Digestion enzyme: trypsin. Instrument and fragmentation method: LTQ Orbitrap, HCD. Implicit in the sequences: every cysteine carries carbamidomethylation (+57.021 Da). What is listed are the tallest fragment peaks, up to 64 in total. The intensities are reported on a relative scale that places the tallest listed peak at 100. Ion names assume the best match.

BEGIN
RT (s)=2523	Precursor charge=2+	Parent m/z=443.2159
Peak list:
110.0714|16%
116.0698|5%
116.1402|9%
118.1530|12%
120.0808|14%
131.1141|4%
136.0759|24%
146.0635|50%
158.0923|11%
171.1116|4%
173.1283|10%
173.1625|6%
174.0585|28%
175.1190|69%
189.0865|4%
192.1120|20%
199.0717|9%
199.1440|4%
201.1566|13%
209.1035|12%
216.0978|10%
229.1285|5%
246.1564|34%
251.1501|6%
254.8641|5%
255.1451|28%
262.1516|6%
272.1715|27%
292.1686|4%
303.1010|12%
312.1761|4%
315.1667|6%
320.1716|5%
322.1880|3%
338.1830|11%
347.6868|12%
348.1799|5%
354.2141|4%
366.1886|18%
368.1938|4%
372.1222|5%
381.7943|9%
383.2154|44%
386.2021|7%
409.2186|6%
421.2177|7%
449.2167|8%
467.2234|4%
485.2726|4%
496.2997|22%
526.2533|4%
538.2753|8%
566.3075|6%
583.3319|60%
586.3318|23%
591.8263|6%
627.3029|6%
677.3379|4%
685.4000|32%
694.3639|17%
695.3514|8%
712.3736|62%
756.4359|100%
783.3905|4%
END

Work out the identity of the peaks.
y1 (175.1190); y2 (246.1564); y3 (383.2154); y4 (496.2997); y5 (583.3319); y5^2 (292.1686); y6 (712.3736); b1 (174.0585); b2 (303.1010); y1-NH3 (158.0923); y2-NH3 (229.1285); y3-NH3 (366.1886); y5-NH3 (566.3075); y6-H2O (694.3639); y6-NH3 (695.3514); y6-H2O^2 (347.6868); y6-NH3^2 (348.1799); b3-H2O (372.1222); a1 (146.0635); internal HA (209.1035); internal LH (251.1501); internal SLH-H2O (320.1716); internal LHA (322.1880); internal SLH (338.1830); internal SLHA (409.2186); internal ESLH (467.2234); immonium H (110.0714)

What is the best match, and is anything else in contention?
{"[Acetyl]-MESLHAR": "firm"}